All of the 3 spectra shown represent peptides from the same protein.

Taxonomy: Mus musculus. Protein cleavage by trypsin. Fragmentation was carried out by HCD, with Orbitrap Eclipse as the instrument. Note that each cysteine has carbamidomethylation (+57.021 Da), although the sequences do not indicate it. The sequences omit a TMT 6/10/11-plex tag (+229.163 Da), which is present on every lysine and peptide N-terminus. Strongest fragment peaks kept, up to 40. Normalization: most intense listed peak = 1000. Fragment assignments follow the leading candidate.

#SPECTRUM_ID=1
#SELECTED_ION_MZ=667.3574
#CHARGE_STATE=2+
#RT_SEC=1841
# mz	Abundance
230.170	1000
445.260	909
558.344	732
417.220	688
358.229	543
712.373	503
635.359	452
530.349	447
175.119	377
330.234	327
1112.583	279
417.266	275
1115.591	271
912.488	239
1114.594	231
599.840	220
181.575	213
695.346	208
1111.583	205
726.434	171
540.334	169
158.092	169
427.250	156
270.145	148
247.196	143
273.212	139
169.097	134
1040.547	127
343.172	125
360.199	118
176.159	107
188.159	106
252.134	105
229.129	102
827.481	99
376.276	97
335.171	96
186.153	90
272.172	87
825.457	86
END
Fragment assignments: 158.092 [y1-NH3], 169.097 [internal-PA], 175.119 [y1], 229.129 [y2-NH3], 230.170 [whole tag], 252.134 [internal-PAT-H2O], 270.145 [internal-PAT], 330.234 [a1], 343.172 [y3-NH3], 358.229 [b1], 360.199 [y3], 417.266 [a2], 427.250 [b2-H2O], 445.260 [b2], 530.349 [a3], 540.334 [b3-H2O], 558.344 [b3], 635.359 [p-CH4SO(2+)], 712.373 [y7-CH4SO], 726.434 [b5], 825.457 [y8-CH4SO], 827.481 [b6], 912.488 [y9-CH4SO]
Matches:
#1 QSIPATM[+15.9949]NAR	99%

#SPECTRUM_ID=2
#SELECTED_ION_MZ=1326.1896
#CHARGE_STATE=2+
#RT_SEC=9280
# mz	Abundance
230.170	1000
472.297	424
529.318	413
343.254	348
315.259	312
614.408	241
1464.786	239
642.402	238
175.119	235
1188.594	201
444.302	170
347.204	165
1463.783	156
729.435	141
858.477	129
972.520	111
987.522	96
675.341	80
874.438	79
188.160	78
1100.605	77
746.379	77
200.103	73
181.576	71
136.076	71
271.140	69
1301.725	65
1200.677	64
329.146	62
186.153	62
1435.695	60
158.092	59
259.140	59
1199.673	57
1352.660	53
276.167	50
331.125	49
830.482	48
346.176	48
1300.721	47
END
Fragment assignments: 136.076 [immonium Y], 158.092 [y1-NH3], 175.119 [y1], 200.103 [internal-QA], 230.170 [whole tag], 259.140 [y2-NH3], 271.140 [internal-QAA], 276.167 [y2], 315.259 [a1], 329.146 [internal-AQE], 331.125 [internal-SEN], 343.254 [b1], 347.204 [y3], 444.302 [a2], 472.297 [b2], 529.318 [b3], 614.408 [a4], 642.402 [b4], 675.341 [y6], 729.435 [b5], 746.379 [y7], 830.482 [a6], 858.477 [b6], 874.438 [y8], 972.520 [b7], 987.522 [y9], 1100.605 [y10], 1188.594 [b9], 1199.673 [y11], 1200.677 [y11 M+1], 1300.721 [y12], 1301.725 [y12 M+1], 1463.783 [y13], 1464.786 [y13 M+1]
Matches:
#1 LEGLSENTDYTVLLQAAQEATR	99%

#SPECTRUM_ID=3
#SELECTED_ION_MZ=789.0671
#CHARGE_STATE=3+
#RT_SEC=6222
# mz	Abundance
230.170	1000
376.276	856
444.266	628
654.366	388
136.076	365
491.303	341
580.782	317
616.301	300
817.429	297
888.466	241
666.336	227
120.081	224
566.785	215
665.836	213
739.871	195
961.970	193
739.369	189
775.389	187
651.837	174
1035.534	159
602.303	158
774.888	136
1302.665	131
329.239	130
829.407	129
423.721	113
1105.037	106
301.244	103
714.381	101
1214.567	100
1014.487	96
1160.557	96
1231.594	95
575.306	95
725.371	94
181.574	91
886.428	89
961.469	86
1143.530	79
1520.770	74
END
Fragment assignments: 120.081 [immonium F], 136.076 [immonium Y], 230.170 [whole tag], 301.244 [a1], 329.239 [b1], 376.276 [y1], 423.721 [b5(2+)], 444.266 [b2], 491.303 [y2], 575.306 [b3], 580.782 [b8(2+)], 616.301 [b9(2+)], 654.366 [y3], 665.836 [b10(2+)], 666.336 [b10(2+) M+1], 714.381 [b4-NH3], 739.369 [b11(2+)], 739.871 [b11(2+) M+1], 774.888 [b12(2+)], 775.389 [b12(2+) M+1], 817.429 [y4], 829.407 [b5-NH3], 886.428 [b6-NH3], 888.466 [y5], 961.469 [y14(2+)], 961.970 [y14(2+) M+1], 1014.487 [b7-NH3], 1035.534 [y6], 1143.530 [b8-NH3], 1160.557 [b8], 1214.567 [b9-NH3], 1231.594 [b9]
Matches:
#1 VDMRDGQEAVFAYYDK	99%

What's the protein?
Tenascin-R (Tnr, Q8BYI9).

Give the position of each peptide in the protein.
QSIPATMNAR (674-683), LEGLSENTDYTVLLQAAQEATR (1096-1117), VDMRDGQEAVFAYYDK (1228-1243).

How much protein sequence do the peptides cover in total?
Together they cover 48 out of 1358 residues (4%).